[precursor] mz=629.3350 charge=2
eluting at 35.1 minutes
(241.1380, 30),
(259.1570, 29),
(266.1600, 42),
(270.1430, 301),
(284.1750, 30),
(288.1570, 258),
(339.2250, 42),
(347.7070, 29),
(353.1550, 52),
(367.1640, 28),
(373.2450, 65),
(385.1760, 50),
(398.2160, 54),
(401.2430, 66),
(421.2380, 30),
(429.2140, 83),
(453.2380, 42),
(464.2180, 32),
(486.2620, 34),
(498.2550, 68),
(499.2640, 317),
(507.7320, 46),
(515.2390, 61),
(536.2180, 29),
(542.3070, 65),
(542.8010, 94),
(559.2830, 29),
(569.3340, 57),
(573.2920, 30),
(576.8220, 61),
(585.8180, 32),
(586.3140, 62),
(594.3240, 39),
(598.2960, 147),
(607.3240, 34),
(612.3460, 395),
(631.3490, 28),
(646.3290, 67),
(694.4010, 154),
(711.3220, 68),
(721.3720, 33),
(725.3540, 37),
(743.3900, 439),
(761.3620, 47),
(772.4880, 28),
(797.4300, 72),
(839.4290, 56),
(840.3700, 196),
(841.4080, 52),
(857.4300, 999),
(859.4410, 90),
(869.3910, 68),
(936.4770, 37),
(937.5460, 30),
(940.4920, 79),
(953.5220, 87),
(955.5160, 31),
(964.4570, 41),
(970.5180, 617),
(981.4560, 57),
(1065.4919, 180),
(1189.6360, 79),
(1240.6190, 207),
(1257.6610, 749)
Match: SSLINMITNHK, probability 0.99
Modified residues: none | Formula: C53H92N16O17S | Calculated monoisotopic mass: 1256.6547 Da | Residues whose order the peaks leave open: H10-K11
Interpreted peaks: y(2)-H2O (266.1600) | b(3)-H2O (270.1430) | y(2) (284.1750) | b(3) (288.1570) | a(4) (373.2450) | y(3) (398.2160) | b(4) (401.2430) | y(7)^2+ (429.2140) | b(5)-NH3 (498.2550) | y(4) (499.2640) | y(9)^2+ (542.3070) | y(10)-H2O^2+ (576.8220) | y(10)^2+ (585.8180) | y(5)-H2O (594.3240) | y(5) (612.3460) | b(6) (646.3290) | y(6) (743.3900) | y(7)-H2O (839.4290) | y(7) (857.4300) | y(8) (970.5180) | precursor (1257.6610)

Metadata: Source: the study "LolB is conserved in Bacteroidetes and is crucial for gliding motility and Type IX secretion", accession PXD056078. The origin of the sample is Flavobacterium johnsoniae. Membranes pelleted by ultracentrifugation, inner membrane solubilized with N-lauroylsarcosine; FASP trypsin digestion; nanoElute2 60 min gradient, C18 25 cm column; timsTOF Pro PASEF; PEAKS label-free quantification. Digestion was done with trypsin. Acquired on timsTOF Pro.